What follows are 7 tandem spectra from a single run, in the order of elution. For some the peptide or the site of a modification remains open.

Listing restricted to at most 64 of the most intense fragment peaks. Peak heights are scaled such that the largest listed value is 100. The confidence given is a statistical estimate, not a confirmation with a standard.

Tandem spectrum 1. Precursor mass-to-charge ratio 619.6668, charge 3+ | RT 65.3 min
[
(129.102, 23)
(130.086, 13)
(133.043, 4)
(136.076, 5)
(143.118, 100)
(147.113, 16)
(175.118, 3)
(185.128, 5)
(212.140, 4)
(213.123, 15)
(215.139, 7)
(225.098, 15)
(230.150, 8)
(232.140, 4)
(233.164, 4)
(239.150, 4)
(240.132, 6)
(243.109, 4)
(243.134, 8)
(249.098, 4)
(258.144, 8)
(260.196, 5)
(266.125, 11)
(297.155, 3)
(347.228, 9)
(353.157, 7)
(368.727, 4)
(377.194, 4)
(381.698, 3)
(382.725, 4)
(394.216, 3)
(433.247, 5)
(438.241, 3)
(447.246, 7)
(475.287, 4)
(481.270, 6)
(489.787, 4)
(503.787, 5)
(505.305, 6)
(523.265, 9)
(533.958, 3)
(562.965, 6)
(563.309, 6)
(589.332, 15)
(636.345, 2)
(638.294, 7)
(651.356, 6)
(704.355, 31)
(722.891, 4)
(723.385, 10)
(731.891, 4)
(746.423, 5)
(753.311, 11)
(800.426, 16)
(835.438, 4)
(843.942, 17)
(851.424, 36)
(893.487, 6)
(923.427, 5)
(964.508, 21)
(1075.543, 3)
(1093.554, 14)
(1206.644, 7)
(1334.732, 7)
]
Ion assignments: y1+ (147.113); y2+ (260.196); y3+ (347.228); y4+ (475.287); y5+ (589.332); y6+ (704.355); y7+ (851.424); y8+ (964.508); y9+ (1093.554); y10+ (1206.644); y11+ (1334.732); y12++ (731.891); y13++ (800.426); y13+++ (533.958); b2+ (258.144); b4+ (523.265); b5+ (651.356); b6++ (382.725); b7+ (893.487); b7++ (447.246); b8++ (503.787); y1-NH3+ (130.086); y9-H2O+ (1075.543); y12-H2O++ (722.891); y12-NH3++ (723.385); b2-H2O+ (240.132); b3-H2O+ (377.194); b6-H2O+ (746.423); b7-H2O++ (438.241); a1+ (129.102); a2+ (230.150); internal LE-CO (215.139); internal NQ (243.109); internal LE (243.134); internal HQ (266.125)
Call: (carb)-LTHQKLELFDNQSIK
Certainty: highly likely, 85%
Bonds covered: 13 of 14
Species: Nematostella vectensis
Observed mass: 1855.979 Da

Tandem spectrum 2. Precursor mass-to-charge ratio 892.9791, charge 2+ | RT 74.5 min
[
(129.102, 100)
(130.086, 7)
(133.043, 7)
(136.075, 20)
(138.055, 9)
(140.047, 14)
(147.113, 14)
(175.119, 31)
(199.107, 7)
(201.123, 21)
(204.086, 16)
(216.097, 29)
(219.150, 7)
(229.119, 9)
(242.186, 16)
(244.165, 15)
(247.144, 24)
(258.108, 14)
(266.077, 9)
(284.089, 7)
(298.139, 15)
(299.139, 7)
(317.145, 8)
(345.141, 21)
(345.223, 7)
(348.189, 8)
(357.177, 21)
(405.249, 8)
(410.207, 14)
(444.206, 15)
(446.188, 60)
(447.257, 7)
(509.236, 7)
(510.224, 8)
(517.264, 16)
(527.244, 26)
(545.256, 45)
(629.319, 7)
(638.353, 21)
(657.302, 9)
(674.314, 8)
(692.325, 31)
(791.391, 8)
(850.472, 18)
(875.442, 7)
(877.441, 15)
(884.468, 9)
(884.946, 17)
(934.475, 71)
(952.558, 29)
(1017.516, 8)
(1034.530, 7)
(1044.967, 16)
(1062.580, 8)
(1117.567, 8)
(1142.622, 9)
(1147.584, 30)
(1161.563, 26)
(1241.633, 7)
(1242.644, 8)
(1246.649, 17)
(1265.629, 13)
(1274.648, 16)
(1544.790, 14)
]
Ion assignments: y1+ (175.119); y5+ (629.319); y8+ (934.475); y10+ (1147.584); y11+ (1246.649); b7+ (850.472); y7-H2O++ (410.207); imm. Y (136.075)
Call: KYFVVNVPHAPEIDR with an M+1 precursor
Certainty: more likely than not, 80%
Observed mass: 1783.944 Da (M+1 peak)

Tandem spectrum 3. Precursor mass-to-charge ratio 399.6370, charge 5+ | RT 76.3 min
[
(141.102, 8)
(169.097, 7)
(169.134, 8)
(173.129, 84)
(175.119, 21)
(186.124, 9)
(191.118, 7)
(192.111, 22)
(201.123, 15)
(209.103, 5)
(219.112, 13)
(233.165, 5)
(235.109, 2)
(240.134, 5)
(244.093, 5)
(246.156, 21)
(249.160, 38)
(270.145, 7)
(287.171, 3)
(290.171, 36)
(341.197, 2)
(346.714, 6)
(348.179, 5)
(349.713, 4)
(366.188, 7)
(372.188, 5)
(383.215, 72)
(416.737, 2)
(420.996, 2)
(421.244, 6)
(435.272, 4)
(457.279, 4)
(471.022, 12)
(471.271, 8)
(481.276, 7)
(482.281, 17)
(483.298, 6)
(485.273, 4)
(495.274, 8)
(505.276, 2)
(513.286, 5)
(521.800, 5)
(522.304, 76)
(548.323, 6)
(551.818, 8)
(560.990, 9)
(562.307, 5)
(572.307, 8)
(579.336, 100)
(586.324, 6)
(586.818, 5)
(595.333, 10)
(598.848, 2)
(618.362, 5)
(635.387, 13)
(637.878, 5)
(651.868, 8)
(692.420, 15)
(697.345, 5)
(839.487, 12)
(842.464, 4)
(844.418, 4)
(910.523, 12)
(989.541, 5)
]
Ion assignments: y1+ (175.119); y2+ (246.156); y3+ (383.215); y3++ (192.111); y4+ (482.281); y5+ (579.336); y5++ (290.171); y6+ (692.420); y6++ (346.714); y7+ (839.487); y8+ (910.523); y14+++ (560.990); b2+ (201.123); b11++ (651.868); y3-NH3+ (366.188); y5-NH3+ (562.307); a2+ (173.129); internal AF-CO (191.118); internal HA (209.103); internal AF (219.112); internal SIKQ (457.279)
Call: ISIKQNITK(cm)AFLPVHAR
Certainty: less likely, 35%
Also possible: ISIK(cm)QNITKAFLPVHAR, less likely, 35%
Observed mass: 1993.149 Da

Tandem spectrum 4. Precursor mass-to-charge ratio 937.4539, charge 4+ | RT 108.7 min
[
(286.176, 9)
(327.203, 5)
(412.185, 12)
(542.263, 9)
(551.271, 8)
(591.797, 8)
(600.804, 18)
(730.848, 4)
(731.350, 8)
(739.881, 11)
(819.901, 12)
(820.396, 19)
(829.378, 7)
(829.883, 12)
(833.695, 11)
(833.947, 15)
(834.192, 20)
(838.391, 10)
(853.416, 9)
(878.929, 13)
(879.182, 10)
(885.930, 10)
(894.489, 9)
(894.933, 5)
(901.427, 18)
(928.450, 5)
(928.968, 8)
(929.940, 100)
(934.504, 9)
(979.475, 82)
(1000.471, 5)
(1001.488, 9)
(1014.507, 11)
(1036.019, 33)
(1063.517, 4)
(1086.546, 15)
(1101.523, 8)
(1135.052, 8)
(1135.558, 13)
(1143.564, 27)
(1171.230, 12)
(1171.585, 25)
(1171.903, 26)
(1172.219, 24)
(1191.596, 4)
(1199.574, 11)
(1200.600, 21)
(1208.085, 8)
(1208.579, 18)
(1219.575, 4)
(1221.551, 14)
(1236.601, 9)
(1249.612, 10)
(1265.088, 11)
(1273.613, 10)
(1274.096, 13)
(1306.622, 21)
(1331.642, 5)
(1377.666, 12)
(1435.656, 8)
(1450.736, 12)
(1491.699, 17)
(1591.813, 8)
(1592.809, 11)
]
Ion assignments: y12++ (739.881); y13++ (819.901); y14++ (901.427); y15++ (929.940); y16++ (979.475); y17++ (1036.019); y18++ (1086.546); y19++ (1143.564); y20++ (1208.085); y21++ (1273.613); b8+ (1001.488); b12++ (731.350); y19-NH3++ (1135.052); y20-NH3++ (1199.574); y21-NH3++ (1265.088); b14-H2O++ (829.883); y13++ 13C (820.396); y19-NH3++ 13C (1135.558); y20++ 13C (1208.579)
Call: TK(cm)HENSVFTVMENTLVGYC(cam)PVTYTTLNERER
Certainty: less likely, 35%
Observed mass: 3745.786 Da

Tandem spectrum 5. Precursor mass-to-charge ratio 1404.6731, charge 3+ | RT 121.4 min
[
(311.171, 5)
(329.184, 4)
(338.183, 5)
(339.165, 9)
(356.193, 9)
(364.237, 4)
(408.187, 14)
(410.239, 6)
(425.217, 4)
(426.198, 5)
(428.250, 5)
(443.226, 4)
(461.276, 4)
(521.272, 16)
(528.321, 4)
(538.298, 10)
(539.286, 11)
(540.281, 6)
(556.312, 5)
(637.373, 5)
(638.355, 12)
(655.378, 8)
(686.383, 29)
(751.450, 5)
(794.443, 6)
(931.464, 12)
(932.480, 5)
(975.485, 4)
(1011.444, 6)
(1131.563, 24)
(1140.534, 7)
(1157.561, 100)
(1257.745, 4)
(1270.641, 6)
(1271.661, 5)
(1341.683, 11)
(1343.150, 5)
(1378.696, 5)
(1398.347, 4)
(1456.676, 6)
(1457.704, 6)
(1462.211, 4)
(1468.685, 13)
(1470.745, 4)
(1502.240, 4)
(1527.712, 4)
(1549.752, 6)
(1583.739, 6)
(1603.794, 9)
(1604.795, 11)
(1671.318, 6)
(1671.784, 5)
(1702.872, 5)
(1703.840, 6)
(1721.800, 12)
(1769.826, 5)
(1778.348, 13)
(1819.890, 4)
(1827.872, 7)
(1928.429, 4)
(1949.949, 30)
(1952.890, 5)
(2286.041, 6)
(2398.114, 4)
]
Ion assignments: y4+ (461.276); y6+ (686.383); y9+ (931.464); y11+ (1157.561); y12+ (1270.641); y13+ (1341.683); y15+ (1603.794); y16+ (1702.872); y32++ (1721.800); y33++ (1778.348); y34++ (1827.872); b3+ (356.193); b4+ (443.226); b5+ (556.312); b6+ (655.378); y11-NH3+ (1140.534); y33-NH3++ (1769.826); b3-H2O+ (338.183); b3-NH3+ (339.165); b4-H2O+ (425.217); b4-NH3+ (426.198); b5-H2O+ (538.298); b5-NH3+ (539.286); b6-H2O+ (637.373); b6-NH3+ (638.355); precursor-NH3+++ (1398.347); internal QSL-H2O (311.171); internal QSL (329.184); internal VQSL (428.250); internal PQSNI (540.281); y15+ 13C (1604.795)
Call: QVQSLVLTDEGNQIAEN(deam)GSHEAWVFDAIPEGGMPQSNIK with an M+2 precursor
Certainty: more likely than not, 70%
Also possible: QVQSLVLTDEGN(deam)QIAENGSHEAWVFDAIPEGGMPQSNIK with an M+2 precursor, less likely, 15%
Species: Nematostella vectensis
Observed mass: 4210.997 Da (M+2 peak)

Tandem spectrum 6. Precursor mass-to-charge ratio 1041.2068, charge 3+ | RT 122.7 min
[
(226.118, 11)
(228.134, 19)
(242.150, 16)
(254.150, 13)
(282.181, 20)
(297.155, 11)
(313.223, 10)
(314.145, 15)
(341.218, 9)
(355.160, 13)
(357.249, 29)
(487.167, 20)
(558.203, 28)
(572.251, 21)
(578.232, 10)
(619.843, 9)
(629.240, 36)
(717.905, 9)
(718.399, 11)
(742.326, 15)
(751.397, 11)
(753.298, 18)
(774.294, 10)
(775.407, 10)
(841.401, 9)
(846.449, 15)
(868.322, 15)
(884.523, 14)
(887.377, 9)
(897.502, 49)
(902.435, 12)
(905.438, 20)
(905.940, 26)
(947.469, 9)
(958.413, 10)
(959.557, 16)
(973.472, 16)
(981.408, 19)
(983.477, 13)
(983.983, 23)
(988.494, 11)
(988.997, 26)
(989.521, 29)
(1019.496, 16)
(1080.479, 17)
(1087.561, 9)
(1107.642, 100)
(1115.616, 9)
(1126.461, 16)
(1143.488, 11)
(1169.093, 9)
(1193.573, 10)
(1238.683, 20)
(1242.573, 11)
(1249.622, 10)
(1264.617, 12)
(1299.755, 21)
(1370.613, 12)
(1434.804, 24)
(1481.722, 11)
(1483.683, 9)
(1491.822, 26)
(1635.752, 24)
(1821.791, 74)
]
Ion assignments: y3+ (357.249); y8+ (897.502); y10+ (1107.642); y11+ (1238.683); y11++ (619.843); b8+ (774.294); b9+ (887.377); b10+ (958.413); b12+ (1143.488); b13+ (1242.573); b14+ (1370.613); b15+ (1483.683); b12-NH3+ (1126.461); internal VQL (341.218); internal PQE (355.160)
Call: QGDSEAADLANAVQLQGP(ox)VMPIPQESVPIK with an M+3 precursor
Certainty: about even, 60%
Also possible: QGDSEAADLANAVQLQGPVM(ox)PIPQESVPIK with an M+3 precursor, less likely, 30%
Species: Nematostella vectensis
Observed mass: 3120.599 Da (M+3 peak)

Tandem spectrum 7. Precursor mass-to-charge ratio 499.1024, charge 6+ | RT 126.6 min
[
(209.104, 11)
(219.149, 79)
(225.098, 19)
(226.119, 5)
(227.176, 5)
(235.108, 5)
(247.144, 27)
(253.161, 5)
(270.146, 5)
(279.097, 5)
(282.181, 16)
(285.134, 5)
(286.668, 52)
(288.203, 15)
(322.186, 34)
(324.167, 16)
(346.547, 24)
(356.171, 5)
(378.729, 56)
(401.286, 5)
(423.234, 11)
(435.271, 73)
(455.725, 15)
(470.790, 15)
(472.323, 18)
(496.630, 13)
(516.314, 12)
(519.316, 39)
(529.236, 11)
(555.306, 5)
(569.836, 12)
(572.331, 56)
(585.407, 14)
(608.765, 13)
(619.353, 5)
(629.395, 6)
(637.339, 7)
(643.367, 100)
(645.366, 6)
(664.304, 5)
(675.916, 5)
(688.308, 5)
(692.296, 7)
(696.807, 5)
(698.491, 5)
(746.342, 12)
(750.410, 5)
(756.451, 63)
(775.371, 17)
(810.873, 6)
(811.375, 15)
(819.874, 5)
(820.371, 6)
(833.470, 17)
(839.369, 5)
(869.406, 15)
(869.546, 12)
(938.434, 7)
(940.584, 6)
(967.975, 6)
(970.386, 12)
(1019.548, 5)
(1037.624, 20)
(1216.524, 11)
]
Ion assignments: y2+ (288.203); y3+ (435.271); y4+ (572.331); y4++ (286.668); y5+ (643.367); y5++ (322.186); y6+ (756.451); y6++ (378.729); y8++ (470.790); y9+ (1037.624); y9++ (519.316); y9+++ (346.547); y10++ (569.836); y12++ (675.916); y13+++ (496.630); b2+ (247.144); b7+ (775.371); b8+ (938.434); b10+ (1216.524); b10++ (608.765); b14++ (819.874); b15++ (869.406); y4-NH3+ (555.306); b14-H2O++ (810.873); b14-NH3++ (811.375); b17-NH3++ (967.975); a2+ (219.149); internal AH (209.104); internal SH (225.098); internal II (227.176); internal TPA (270.146); internal YD (279.097); internal PAI (282.181); internal HF (285.134); internal VSH (324.167); internal AHF (356.171); internal VVSH (423.234); b14++ 13C (820.371)
Call: VFDGNKNYYDVVSHVITPAIIAHFIR with an M+1 precursor
Certainty: almost certain, 99%
Bonds covered: 15 of 25
Observed mass: 2988.571 Da (M+1 peak)

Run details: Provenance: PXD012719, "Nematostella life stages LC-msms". This sample is of Nematostella vectensis origin. Peptides were generated by digestion with trypsin. The peptide ions were fragmented by HCD; the mass spectrometer was Q Exactive.